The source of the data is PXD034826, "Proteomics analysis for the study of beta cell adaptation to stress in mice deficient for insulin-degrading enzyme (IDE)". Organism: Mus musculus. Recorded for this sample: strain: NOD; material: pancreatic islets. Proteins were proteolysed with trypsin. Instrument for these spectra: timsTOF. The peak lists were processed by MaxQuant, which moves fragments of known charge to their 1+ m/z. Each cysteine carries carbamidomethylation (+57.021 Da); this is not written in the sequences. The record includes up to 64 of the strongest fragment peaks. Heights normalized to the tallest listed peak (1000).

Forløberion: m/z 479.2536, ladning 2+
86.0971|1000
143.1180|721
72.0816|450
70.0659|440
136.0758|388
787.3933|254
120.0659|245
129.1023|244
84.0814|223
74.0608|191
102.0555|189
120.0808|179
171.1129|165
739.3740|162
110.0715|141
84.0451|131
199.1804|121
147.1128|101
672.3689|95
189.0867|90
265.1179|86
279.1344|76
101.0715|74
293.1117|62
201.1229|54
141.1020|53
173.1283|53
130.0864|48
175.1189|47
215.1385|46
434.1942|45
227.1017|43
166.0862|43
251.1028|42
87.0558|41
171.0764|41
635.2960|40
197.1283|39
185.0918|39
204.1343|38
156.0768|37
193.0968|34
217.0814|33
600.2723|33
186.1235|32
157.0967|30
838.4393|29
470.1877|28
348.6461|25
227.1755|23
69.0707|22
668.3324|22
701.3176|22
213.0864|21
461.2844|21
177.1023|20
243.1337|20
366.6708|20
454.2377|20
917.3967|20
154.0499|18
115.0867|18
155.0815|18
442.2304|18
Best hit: GLDARPEVT (fairly confident)
Modifications: none
Calculated monoisotopic mass: 956.4927 Da
Error: -0.1 ppm
Bonds covered: 4 of 8
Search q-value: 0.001
Protein: Cadherin-1 (Cdh1, P09803)
Neutral mass: 956.493 Da
Stretches of unproven order: G1-L2, A4-E7
Ions assigned:
70.0659 → imm P
72.0816 → imm V
74.0608 → imm T
84.0451 → imm E-H2O
86.0971 → imm L/I
102.0555 → y1-H2O
120.0659 → y1
143.1180 → a2
171.1129 → b2
201.1229 → y2-H2O
227.1017 → PE internal
442.2304 → y8-NH3++
454.2377 → ARPE internal
672.3689 → y6
739.3740 → b7
787.3933 → y7
838.4393 → b8